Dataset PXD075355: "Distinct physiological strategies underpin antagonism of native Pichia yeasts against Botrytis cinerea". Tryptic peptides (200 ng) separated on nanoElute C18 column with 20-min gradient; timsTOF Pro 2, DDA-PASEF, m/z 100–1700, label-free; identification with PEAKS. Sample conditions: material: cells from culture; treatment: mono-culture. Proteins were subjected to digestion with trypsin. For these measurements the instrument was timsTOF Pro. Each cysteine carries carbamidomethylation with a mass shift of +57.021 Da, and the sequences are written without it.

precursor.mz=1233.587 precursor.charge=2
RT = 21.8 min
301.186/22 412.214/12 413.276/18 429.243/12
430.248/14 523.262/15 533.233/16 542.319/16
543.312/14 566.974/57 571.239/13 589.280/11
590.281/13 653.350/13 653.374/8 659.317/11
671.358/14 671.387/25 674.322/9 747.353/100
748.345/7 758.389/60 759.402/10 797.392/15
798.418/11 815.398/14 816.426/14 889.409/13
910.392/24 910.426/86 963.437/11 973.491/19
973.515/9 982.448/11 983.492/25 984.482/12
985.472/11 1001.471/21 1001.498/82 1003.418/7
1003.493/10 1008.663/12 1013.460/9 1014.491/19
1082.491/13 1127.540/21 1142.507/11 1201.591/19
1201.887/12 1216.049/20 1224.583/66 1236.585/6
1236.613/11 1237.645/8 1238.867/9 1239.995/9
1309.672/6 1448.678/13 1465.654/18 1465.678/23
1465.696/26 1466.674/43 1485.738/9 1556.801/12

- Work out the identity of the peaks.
  y3 301.186
y4 429.243
y5 589.280
y7 747.353
y8 910.392
y10 1082.491
y14 1465.678
y19++ 1013.460
b5 542.319
b6 671.358
b7 758.389
b9 1001.498
b14 1485.738
y4-NH3 412.214
y9-H2O 963.437
y17-H2O++ 889.409
b6-H2O 653.350
b8-H2O 797.392
b9-H2O 983.492
precursor-H2O++ 1224.583

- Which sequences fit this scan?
  DVLITESGWPTQGTAYGTCQPGK - 99%

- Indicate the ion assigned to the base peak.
  m/z: 747.353 | Ion: y7 | Description: the last 7 residues (GTCQPGK), charge 1+

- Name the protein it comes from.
  Cell surface mannoprotein MP65 (BOH78_4862, A0A1V2LFU3, Pichia kudriavzevii), residues 315 to 337; the same sequence is also encoded elsewhere (other genes: 4).

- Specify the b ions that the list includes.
  b5, b6, b7, b9 and b14.

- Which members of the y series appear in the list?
  y3, y4, y5, y7, y8, y10, y14 and y19.